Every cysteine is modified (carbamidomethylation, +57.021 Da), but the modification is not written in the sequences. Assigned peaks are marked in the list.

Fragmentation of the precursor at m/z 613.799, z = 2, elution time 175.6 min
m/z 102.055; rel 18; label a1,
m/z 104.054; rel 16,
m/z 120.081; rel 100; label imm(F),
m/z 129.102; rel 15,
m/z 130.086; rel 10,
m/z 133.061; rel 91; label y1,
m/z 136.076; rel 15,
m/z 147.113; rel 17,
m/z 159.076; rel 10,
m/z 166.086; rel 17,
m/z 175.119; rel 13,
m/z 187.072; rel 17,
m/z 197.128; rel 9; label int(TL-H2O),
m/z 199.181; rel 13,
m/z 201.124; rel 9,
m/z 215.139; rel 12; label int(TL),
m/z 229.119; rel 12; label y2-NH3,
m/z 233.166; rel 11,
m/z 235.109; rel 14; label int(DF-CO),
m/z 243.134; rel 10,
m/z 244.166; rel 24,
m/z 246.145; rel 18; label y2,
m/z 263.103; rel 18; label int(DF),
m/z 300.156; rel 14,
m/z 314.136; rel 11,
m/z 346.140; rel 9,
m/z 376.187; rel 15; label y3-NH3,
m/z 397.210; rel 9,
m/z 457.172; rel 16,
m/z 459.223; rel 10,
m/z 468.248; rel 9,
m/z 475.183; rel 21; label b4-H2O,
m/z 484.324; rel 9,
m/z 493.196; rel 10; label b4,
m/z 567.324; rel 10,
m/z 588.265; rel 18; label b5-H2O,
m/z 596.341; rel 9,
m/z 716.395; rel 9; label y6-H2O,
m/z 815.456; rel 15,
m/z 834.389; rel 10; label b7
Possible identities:
* EDFTLLDFIN, 0.85
Chemical formula: C57H83N11O19
Calculated mass: 1225.5867 Da
Intensity explained: 54%
Termini: one end was not made by the enzyme

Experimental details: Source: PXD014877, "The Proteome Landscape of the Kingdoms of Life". The sample: organism: Gallus gallus; fraction: high-pH fraction 7. The protease here was trypsin. Instrument used: Q Exactive. Fragmentation used: HCD.